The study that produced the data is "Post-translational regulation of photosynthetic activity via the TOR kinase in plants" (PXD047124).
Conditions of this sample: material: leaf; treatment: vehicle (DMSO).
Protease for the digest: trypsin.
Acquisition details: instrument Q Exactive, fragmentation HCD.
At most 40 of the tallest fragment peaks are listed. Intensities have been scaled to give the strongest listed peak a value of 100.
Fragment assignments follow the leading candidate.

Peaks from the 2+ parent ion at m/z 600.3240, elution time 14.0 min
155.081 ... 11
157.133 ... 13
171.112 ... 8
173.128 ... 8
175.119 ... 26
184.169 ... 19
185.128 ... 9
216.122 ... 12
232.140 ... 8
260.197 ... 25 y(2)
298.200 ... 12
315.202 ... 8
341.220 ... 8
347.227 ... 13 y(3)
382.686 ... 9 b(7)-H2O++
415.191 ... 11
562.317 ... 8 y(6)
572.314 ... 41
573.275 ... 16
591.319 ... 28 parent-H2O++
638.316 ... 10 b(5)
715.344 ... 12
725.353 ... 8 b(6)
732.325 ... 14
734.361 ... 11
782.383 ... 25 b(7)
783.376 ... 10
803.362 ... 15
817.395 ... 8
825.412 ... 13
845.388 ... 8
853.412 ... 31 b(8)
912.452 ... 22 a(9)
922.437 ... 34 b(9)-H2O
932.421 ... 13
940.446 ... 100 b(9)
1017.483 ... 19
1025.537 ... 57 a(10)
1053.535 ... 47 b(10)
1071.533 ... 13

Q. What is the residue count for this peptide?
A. 11 residues in total.

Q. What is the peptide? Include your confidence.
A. [-17.0265]-QLRQESGASIK (confidence 0.99)

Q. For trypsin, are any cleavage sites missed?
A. The peptide has 1, after R3.

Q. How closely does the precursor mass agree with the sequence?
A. Theoretical m/z = 600.3226, thus error = +2.4 ppm.